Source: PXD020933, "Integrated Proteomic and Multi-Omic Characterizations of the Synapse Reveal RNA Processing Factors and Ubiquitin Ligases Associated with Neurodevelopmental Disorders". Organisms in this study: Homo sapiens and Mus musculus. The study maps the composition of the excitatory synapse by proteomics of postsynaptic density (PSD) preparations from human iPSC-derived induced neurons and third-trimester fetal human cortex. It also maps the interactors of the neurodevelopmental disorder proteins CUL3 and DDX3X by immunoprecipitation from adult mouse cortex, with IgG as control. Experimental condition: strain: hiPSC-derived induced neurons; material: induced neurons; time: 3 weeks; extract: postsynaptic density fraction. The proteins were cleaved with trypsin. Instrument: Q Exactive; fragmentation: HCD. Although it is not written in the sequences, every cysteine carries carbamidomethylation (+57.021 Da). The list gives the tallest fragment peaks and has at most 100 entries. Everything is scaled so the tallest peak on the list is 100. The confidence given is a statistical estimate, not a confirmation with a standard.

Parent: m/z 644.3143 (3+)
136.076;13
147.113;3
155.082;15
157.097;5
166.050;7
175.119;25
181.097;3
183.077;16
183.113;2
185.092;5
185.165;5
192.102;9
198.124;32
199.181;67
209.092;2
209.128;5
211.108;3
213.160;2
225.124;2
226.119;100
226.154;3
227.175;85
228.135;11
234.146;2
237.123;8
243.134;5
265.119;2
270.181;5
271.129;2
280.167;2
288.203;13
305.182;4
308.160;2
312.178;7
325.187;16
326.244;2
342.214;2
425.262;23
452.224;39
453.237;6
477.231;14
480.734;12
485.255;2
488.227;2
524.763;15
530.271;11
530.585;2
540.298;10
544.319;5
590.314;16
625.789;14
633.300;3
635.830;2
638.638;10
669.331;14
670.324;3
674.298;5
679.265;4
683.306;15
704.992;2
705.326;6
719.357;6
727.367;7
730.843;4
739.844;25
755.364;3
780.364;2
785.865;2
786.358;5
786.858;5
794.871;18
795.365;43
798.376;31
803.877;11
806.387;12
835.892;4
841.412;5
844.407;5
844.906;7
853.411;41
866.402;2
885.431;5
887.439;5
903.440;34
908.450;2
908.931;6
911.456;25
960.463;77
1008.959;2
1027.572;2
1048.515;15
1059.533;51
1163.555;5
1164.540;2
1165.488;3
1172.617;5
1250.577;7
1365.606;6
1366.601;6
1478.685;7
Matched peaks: 175.119 [y_1], 312.178 [y_2], 425.262 [y_3], 669.331 [y_5], 798.376 [y_6], 911.456 [y_7], 1048.515 [y_8], 524.763 [y_8^2], 1163.555 [y_9], 1250.577 [y_10], 625.789 [y_10^2], 1365.606 [y_11], 683.306 [y_11^2], 1478.685 [y_12], 739.844 [y_12^2], 803.877 [y_13^2], 853.411 [y_14^2], 226.119 [b_2], 325.187 [b_3], 780.364 [y_6-H2O], 674.298 [y_11-H2O^2], 730.843 [y_12-H2O^2], 794.871 [y_13-H2O^2], 795.365 [y_13-NH3^2], 844.407 [y_14-H2O^2], 844.906 [y_14-NH3^2], 908.931 [y_15-NH3^2], 209.092 [b_2-NH3], 308.160 [b_3-NH3], 198.124 [a_2], 638.638 [precursor-NH3^3], 225.124 [internal LE-H2O], 228.135 [internal QV], 243.134 [internal LE], 1366.601 [y_11 M+1]
Sequences that fit:
1) (+26)-AQVQLDSDHLEEDIHR, 70%
Neutral mass: 1929.921 Da